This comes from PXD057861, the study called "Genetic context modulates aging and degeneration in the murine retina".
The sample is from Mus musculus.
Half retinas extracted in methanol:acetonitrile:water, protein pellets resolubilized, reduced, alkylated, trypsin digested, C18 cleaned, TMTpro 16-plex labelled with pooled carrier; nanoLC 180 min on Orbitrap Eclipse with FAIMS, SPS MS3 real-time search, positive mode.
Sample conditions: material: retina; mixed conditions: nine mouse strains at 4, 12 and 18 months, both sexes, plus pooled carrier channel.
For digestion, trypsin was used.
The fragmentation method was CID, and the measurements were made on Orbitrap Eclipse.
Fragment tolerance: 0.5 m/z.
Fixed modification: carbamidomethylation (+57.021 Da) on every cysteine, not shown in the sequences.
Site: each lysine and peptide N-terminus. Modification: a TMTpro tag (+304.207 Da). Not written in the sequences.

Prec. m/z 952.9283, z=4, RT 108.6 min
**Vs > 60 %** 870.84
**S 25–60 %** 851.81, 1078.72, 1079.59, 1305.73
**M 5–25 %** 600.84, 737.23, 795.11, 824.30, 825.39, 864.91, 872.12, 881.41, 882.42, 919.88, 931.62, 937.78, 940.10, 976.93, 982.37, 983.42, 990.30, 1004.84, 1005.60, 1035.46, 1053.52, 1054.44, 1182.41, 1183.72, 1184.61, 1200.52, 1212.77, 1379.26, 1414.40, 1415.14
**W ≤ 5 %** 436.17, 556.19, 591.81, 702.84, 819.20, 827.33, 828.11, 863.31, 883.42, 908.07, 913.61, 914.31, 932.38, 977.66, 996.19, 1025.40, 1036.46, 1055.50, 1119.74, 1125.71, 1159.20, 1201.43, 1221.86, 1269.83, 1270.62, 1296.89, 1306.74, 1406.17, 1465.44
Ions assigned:
436.17  y3+ +TCR
737.23  y6+ +DDA
824.30  y7+ +S
881.41  y8+ +G
982.37  y9+ +T
1053.52  y10+ +A
1200.52  y11+ +F
827.33  y16++
795.11  b12++
851.81  b13++ +I
931.62  b14++ +C
1078.72  b16++ +FF
1212.77  b19++ +PNG
1269.83  b20++ +N
1414.40  b23++ +AFA
863.31  y8-H2O+
1035.46  y10-H2O+
825.39  y7+ isotope
882.42  y8+ isotope
983.42  y9+ isotope
1201.43  y11+ isotope
Best match: QTFTGHESDIN[-17.0265]AICFFPNGNAFATGSDDATCR (prob. 0.50); or Q[-17.0265]TFTGHESDINAICFFPNGNAFATGSDDATCR (prob. 0.10)
Measured neutral mass: 3807.684 Da